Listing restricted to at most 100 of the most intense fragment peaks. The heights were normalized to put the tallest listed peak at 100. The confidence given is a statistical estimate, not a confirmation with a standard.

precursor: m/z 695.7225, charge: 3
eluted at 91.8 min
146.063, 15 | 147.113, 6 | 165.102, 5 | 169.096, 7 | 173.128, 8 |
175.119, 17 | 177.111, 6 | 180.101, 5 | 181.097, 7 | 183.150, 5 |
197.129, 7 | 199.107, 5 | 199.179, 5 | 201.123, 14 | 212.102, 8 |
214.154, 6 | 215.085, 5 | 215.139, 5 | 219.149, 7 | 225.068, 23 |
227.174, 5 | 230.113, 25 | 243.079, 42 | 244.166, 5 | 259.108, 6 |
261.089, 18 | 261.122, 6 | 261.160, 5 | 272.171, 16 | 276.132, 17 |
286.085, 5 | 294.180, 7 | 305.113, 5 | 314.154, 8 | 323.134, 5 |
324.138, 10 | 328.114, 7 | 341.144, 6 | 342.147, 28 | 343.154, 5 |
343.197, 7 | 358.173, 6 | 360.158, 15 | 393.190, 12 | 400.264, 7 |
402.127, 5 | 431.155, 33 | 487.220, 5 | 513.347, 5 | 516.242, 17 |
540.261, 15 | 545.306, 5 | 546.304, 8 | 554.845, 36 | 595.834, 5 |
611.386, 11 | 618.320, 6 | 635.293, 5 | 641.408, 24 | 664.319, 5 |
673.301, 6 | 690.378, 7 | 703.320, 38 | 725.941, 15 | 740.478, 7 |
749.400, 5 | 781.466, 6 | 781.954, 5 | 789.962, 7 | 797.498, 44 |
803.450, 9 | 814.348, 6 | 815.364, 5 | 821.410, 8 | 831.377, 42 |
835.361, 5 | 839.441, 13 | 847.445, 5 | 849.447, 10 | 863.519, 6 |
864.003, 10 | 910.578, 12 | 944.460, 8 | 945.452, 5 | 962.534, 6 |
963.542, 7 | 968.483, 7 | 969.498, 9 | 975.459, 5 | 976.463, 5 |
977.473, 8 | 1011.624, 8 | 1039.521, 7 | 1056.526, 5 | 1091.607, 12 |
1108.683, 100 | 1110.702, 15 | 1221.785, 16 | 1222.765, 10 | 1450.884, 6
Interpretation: [+42.0106]-MSVFQTQLPTLGVGALKPR (85%) / none of these (15%)
PTMs: acetylation on the N-terminus; Formula: C94H157N25O26S; Theoretical neutral mass: 2084.1452 Da; Precursor mass error: +0.2 ppm; Explained intensity: 48%; Backbone bonds with an ion: 15 of 18; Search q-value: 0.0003; Protein: Protein transport protein Sec24A (Sec24a, Q3U2P1); Species: Mus musculus; Precursor neutral mass: 2084.146 Da
Ion assignments: y(1) 175.119, y(2) 272.171, y(3) 400.264, y(4) 513.347, y(6) 641.408, y(7) 740.478, y(8) 797.498, y(9) 910.578, y(10) 1011.624, y(11) 1108.683, y(11)²⁺ 554.845, y(12)²⁺ 611.386, y(14) 1450.884, y(14)²⁺ 725.941, y(15)²⁺ 789.962, b(2) 261.089, b(3) 360.158, b(5) 635.293, b(8) 977.473, y(15)-NH3²⁺ 781.466, b(2)-H2O 243.079, b(3)-H2O 342.147, b(9)-H2O 1056.526, a(1) 146.063, internal PT-H2O 181.097, internal TL-H2O 197.129, internal PT 199.107, internal QT-H2O 212.102, internal TL 215.139, internal QT 230.113, internal FQ 276.132, internal TQL 343.197, internal QTQ 358.173

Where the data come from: Sampled organism(s): Mus musculus. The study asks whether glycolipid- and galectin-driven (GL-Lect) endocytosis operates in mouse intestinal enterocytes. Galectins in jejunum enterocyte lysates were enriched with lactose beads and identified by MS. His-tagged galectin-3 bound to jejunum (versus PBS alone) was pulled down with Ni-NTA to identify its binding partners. Sample conditions: strain: C57BL/6; material: jejunum enterocytes. enzyme=trypsin. Precursor fragmentation: HCD.